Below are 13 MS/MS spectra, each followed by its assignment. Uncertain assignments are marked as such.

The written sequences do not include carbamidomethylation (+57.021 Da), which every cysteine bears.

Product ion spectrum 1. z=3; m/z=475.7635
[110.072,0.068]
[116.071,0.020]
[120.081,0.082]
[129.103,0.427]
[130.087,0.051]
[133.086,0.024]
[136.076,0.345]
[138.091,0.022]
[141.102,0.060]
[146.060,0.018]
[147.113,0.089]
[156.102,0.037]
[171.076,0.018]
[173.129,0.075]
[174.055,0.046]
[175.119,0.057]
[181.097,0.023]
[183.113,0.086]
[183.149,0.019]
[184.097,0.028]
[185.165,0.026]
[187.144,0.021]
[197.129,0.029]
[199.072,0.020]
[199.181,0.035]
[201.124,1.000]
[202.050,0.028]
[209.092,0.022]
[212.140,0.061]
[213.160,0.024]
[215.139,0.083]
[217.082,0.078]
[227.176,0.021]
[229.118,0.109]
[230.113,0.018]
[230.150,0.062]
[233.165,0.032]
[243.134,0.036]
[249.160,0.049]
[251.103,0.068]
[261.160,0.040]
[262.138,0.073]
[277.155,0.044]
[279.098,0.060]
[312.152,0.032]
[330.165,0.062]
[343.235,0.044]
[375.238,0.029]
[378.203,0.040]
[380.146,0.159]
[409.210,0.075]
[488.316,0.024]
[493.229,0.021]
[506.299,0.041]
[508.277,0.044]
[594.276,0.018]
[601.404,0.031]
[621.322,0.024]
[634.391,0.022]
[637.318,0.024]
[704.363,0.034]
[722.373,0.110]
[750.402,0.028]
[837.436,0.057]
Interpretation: no peptide assigned

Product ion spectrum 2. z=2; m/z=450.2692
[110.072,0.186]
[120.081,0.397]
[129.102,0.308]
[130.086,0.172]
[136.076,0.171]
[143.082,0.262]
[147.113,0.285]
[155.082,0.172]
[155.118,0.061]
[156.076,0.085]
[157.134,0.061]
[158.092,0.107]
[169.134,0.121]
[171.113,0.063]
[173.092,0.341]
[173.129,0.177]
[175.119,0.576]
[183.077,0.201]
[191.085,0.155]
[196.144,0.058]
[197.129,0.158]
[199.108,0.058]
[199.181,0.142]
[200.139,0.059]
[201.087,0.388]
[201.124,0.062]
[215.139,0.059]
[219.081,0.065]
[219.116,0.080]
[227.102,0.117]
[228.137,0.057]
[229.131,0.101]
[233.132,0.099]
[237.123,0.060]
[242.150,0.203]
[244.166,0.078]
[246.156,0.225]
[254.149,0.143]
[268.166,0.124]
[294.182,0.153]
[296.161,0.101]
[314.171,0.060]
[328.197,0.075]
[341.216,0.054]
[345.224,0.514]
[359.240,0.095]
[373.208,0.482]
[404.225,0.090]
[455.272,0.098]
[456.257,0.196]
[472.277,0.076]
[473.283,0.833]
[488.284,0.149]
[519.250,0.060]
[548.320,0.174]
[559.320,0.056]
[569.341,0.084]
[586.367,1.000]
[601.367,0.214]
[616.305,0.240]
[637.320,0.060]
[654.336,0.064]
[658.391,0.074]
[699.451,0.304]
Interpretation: EAILQVAR
Probability: 98%
Alternatives: none
Theoretical neutral mass: 898.5236 Da
Intensity explained: 48%
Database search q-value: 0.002
Assignments: y1-NH3 158.09, internal VA 171.11, a2 173.09, y1 175.12, b2-H2O 183.08, b2 201.09, y2-NH3 229.13, internal LQ 242.15, y2 246.16, b3-H2O 296.16, b3 314.17, y3-NH3 328.20, internal LQV 341.22, y3 345.22, y4-H2O 455.27, y4-NH3 456.26, y4 473.28, y5-NH3 569.34, y5 586.37, y6 699.45

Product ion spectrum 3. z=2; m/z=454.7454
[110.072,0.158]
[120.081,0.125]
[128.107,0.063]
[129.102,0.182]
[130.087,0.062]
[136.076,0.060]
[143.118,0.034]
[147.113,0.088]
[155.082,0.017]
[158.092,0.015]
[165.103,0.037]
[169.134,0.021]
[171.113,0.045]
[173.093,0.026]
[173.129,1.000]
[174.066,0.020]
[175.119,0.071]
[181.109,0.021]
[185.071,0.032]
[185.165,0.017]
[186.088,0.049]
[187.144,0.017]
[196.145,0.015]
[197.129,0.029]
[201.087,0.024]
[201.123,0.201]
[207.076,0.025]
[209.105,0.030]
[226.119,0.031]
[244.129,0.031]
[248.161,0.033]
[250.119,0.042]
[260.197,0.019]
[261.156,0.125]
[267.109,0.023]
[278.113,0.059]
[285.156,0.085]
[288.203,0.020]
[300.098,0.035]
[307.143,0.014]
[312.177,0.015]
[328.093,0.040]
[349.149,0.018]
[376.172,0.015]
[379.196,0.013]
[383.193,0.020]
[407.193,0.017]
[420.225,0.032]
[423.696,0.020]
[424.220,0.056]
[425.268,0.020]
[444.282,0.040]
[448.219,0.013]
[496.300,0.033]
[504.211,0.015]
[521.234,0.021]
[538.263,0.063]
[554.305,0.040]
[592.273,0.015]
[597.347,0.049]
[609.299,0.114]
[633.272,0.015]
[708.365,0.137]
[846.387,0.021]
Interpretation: SIVANYNK
Probability: 98%
Alternatives: none
Theoretical neutral mass: 907.4763 Da
Intensity explained: 66%
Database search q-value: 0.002
Assignments: y1-H2O 129.10, y1-NH3 130.09, imm Y 136.08, internal VA-CO 143.12, y1 147.11, internal AN-CO 158.09, internal VA 171.11, a2 173.13, internal AN 186.09, b2 201.12, y2-NH3 244.13, internal NY-CO 250.12, y2 261.16, internal NY 278.11, internal VAN 285.16, internal ANY 349.15, y3-NH3 407.19, y3 424.22, internal VANY 448.22, y4-NH3 521.23, y4 538.26, y5-NH3 592.27, y5 609.30, y6 708.37

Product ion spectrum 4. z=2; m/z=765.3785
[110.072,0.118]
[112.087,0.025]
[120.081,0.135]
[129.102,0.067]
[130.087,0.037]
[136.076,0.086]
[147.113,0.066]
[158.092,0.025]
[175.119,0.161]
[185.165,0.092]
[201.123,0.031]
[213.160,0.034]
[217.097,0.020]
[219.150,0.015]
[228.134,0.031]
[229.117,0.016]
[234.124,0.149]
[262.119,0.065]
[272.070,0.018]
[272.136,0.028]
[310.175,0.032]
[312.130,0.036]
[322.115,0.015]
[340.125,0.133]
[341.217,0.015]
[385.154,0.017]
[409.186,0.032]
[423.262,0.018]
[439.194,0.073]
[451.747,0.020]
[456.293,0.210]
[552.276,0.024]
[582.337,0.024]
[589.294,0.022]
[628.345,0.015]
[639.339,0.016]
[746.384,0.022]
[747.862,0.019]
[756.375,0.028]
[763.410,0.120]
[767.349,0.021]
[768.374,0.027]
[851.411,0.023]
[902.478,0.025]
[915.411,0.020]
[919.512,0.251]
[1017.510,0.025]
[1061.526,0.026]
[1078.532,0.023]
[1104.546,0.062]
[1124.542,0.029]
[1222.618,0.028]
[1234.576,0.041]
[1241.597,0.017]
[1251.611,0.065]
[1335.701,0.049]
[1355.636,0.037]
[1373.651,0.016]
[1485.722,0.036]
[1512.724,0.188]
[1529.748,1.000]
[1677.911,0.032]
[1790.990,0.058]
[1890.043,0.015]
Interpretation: NFFSDRPTLYNR
Probability: 99%
Alternatives: none
Theoretical neutral mass: 1528.7423 Da
Intensity explained: 57%
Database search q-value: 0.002
Assignments: imm R-NH3 112.09, imm F 120.08, imm Y 136.08, y1-NH3 158.09, y1 175.12, a2 234.12, b2 262.12, y2-NH3 272.14, b3 409.19, y7-NH3(2+) 451.75, y6-NH3 746.38, precursor-H2O(2+) 756.38, y6 763.41, b6 767.35, y7-NH3 902.48, y7 919.51, y8-NH3 1017.51, b9 1078.53, y9-NH3 1104.55, b10 1241.60, y10-NH3 1251.61, b11 1355.64, precursor 1529.75

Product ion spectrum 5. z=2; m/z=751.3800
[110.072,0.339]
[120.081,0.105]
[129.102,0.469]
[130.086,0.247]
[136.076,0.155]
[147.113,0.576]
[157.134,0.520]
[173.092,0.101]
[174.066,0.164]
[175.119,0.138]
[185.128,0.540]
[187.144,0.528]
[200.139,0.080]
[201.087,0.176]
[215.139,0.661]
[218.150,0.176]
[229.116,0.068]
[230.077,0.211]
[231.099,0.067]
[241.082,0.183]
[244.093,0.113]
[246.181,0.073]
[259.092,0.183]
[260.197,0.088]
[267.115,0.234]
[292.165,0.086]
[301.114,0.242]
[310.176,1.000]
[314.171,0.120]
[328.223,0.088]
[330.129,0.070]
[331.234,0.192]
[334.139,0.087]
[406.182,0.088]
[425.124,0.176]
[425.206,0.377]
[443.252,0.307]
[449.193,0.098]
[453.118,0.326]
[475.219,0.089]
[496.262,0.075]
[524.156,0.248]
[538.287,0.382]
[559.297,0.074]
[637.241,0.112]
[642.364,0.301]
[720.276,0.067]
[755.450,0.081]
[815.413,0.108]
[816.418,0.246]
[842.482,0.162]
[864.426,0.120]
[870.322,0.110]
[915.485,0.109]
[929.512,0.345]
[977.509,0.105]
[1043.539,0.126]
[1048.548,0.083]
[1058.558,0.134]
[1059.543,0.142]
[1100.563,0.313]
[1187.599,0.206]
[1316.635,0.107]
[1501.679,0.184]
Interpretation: not identified

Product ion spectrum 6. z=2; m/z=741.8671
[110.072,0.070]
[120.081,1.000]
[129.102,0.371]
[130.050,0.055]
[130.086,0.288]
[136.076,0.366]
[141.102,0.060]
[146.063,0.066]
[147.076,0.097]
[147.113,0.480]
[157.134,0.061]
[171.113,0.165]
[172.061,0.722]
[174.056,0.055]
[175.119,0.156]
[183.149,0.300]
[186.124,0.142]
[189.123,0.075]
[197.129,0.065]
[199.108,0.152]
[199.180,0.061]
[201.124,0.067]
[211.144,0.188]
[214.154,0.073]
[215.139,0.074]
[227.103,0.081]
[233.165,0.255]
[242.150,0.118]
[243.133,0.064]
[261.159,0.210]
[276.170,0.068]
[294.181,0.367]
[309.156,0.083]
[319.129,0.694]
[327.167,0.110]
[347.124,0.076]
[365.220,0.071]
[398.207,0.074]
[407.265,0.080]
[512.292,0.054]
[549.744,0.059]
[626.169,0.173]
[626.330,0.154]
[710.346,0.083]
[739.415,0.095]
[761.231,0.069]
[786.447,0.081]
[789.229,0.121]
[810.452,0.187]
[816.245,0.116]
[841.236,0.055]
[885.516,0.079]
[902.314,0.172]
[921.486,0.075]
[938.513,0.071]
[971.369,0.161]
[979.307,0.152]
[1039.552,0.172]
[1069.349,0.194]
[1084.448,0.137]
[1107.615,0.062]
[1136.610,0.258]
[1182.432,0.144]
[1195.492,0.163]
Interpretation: no confident match

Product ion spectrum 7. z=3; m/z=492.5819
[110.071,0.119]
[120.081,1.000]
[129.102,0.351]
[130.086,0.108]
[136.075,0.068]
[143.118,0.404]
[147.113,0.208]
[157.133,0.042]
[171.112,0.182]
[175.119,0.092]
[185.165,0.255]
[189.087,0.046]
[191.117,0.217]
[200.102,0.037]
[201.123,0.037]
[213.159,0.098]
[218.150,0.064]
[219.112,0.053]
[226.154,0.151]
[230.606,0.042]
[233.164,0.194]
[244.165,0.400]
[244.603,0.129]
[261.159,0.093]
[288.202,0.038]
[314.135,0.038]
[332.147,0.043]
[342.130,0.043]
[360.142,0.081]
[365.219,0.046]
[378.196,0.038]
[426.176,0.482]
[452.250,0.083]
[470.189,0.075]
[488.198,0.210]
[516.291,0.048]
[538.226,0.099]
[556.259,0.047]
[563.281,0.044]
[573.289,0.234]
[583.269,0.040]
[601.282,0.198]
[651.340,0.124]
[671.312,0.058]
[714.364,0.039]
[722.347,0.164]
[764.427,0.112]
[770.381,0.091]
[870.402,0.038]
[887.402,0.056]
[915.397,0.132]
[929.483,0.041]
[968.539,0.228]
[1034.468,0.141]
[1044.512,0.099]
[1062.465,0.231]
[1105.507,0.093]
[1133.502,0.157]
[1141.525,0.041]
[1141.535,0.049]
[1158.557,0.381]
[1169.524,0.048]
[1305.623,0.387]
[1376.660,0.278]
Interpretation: no reliable match

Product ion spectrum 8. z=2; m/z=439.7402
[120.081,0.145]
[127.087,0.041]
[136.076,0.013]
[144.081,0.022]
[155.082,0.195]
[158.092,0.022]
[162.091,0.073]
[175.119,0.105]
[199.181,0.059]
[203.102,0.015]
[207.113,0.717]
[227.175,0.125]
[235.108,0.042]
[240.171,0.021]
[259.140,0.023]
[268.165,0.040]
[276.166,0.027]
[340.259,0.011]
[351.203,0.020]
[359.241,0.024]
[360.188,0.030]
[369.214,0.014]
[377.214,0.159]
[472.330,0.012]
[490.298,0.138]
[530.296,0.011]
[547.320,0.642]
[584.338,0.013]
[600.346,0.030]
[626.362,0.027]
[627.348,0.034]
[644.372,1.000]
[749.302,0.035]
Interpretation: SFPGITTR
Probability: 99%
Alternatives: none
Theoretical neutral mass: 877.4658 Da
Intensity explained: 88%
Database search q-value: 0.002
Assignments: imm F 120.08, internal PG-CO 127.09, internal PG 155.08, y1-NH3 158.09, y1 175.12, internal TT 203.10, a2 207.11, b2 235.11, y2-NH3 259.14, internal PGI 268.17, y2 276.17, y3-NH3 360.19, internal PGIT 369.21, y3 377.21, y4 490.30, y5-NH3 530.30, y5 547.32, y6-H2O 626.36, y6-NH3 627.35, y6 644.37

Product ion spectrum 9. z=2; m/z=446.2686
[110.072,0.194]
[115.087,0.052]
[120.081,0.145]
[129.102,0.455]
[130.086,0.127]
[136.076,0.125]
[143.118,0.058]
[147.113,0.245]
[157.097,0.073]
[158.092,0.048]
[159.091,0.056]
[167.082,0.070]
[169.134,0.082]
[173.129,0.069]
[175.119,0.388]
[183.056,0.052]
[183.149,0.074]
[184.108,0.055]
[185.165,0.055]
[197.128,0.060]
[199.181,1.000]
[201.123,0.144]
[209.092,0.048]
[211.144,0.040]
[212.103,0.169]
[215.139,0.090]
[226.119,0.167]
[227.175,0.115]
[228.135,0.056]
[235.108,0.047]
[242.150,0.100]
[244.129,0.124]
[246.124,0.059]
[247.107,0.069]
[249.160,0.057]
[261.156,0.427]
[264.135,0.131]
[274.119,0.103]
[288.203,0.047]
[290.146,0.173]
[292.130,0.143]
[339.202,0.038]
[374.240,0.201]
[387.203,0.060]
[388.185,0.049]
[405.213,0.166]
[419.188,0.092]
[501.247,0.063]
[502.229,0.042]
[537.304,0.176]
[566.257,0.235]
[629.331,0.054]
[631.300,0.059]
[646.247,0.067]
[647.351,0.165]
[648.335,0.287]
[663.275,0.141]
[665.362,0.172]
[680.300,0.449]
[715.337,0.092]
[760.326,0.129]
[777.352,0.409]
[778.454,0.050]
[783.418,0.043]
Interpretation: LIQYLNK
Probability: 90%
Alternatives: IIQYLNK (confidence 5%)
Theoretical neutral mass: 890.5226 Da
Intensity explained: 41%
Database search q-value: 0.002
Assignments under the best match: y1-H2O 129.10, y1-NH3 130.09, imm Y 136.08, y1 147.11, a2 199.18, b2 227.18, y2-NH3 244.13, y2 261.16, y3 374.24, internal IQY 405.21, y4 537.30, y5-NH3 648.34, y5 665.36, y6 778.45

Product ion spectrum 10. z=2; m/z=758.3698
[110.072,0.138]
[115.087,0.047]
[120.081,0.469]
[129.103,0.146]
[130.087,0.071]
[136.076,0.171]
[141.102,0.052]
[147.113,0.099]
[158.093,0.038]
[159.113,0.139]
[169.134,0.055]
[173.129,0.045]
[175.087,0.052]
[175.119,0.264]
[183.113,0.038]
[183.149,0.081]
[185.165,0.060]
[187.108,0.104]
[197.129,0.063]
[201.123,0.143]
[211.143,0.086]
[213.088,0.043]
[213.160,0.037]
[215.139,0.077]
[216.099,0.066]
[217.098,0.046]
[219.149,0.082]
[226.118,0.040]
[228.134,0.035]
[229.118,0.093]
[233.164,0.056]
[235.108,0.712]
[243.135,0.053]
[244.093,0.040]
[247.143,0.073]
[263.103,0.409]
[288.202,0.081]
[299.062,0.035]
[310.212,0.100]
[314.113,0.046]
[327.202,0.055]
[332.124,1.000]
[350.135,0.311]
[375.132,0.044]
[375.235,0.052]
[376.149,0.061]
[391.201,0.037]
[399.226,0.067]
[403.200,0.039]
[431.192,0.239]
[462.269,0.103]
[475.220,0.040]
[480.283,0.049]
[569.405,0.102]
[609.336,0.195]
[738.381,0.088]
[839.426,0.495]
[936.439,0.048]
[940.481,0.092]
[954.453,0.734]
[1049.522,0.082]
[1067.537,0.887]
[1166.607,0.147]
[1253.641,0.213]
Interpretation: no reliable match

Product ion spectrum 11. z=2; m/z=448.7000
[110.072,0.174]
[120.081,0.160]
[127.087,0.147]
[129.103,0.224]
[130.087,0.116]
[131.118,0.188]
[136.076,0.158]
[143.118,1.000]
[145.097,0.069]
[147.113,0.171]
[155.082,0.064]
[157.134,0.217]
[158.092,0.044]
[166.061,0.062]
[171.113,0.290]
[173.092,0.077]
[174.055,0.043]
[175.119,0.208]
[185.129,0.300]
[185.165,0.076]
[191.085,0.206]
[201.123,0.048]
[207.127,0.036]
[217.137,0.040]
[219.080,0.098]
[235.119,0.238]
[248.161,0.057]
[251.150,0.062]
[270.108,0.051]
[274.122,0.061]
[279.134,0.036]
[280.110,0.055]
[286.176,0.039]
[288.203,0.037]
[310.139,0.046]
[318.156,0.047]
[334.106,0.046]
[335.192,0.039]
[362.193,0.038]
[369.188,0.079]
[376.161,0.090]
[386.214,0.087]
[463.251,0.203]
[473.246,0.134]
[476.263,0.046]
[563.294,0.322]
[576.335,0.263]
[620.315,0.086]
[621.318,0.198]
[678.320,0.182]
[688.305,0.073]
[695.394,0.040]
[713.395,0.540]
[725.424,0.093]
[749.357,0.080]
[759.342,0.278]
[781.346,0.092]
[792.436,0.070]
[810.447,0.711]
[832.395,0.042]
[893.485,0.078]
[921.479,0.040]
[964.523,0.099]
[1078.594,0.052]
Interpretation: M[Oxidation]ADLM[Oxidation]QR
Probability: 40%
Alternatives: none
Assignments: b2-CH4SO 155.08, y1-NH3 158.09, y1 175.12, a2 191.09, b2 219.08, b3-CH4SO 270.11, b3 334.11, y3-CH4SO 386.21, y4 563.29, y5 678.32, y6 749.36

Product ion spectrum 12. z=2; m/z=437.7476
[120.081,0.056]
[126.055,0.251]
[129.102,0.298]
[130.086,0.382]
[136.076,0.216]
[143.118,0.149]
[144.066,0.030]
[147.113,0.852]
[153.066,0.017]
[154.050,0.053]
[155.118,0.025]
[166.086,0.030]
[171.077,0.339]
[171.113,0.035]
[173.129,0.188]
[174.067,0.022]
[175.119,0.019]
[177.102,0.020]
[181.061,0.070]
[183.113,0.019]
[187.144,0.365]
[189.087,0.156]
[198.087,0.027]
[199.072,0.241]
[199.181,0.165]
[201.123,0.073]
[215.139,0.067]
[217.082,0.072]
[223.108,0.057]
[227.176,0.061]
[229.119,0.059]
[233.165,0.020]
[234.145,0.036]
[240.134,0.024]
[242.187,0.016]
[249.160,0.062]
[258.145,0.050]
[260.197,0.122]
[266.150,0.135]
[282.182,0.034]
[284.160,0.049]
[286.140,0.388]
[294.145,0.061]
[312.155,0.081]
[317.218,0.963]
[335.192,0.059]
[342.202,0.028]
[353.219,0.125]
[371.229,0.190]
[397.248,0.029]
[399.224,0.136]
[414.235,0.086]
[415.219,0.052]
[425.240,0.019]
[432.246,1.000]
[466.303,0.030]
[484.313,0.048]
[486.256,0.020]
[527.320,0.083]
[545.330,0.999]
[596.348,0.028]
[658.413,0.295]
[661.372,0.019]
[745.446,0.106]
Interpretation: ESLLDGIK
Probability: 99%
Alternatives: none
Theoretical neutral mass: 873.4807 Da
Intensity explained: 73%
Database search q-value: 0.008
Assignments: y1-H2O 129.10, y1-NH3 130.09, internal GI-CO 143.12, y1 147.11, internal GI 171.11, internal SL-CO 173.13, internal SL-H2O 183.11, a2 189.09, b2-H2O 199.07, internal LL-CO 199.18, internal SL 201.12, b2 217.08, internal LL 227.18, internal LD 229.12, y2-H2O 242.19, y2 260.20, internal LDG 286.14, b3-H2O 312.16, y3 317.22, internal LLD 342.20, internal LLDG 399.22, y4-H2O 414.24, y4-NH3 415.22, b4-H2O 425.24, y4 432.25, y5-H2O 527.32, y5 545.33, y6 658.41, y7 745.45

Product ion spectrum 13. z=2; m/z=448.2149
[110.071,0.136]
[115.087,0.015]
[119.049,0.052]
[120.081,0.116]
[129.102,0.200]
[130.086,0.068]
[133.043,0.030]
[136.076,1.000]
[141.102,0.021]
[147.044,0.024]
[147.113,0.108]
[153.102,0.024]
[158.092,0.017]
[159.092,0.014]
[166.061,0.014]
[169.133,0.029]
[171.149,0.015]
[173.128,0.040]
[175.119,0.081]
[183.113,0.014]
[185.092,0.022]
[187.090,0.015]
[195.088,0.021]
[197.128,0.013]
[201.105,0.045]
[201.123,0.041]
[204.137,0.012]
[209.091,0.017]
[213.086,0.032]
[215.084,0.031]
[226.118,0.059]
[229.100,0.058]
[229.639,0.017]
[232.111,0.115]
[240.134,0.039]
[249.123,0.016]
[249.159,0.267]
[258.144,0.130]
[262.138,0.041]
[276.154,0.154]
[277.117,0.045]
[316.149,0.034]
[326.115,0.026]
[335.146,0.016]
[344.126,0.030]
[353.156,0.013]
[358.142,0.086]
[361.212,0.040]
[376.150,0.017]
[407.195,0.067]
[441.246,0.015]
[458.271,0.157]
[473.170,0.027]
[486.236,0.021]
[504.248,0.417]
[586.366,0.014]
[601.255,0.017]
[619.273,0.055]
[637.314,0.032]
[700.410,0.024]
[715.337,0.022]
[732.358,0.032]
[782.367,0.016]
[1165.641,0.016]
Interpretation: YLDPMEK
Probability: 98%
Alternatives: none
Theoretical neutral mass: 894.4157 Da
Intensity explained: 65%
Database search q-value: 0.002
Assignments: y1-H2O 129.10, y1-NH3 130.09, imm Y 136.08, y1 147.11, internal DP-CO 185.09, internal PM-CO 201.11, internal DP 213.09, internal PM 229.10, a2 249.16, y2-H2O 258.14, y2 276.15, internal DPM 344.13, internal PME 358.14, y3 407.20, internal DPME 473.17, y4-H2O 486.24, y4 504.25, y5 619.27, y6-NH3 715.34, y6 732.36

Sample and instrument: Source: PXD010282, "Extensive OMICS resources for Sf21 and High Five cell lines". Species listed for the study: Spodoptera frugiperda and Trichoplusia ni. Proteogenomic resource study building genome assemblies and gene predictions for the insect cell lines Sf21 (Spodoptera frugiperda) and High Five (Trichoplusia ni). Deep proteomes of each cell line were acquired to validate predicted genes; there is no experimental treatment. Protease for the digest: trypsin. Fragment m/z values are singly charged equivalents where a charge could be assigned, and as recorded otherwise.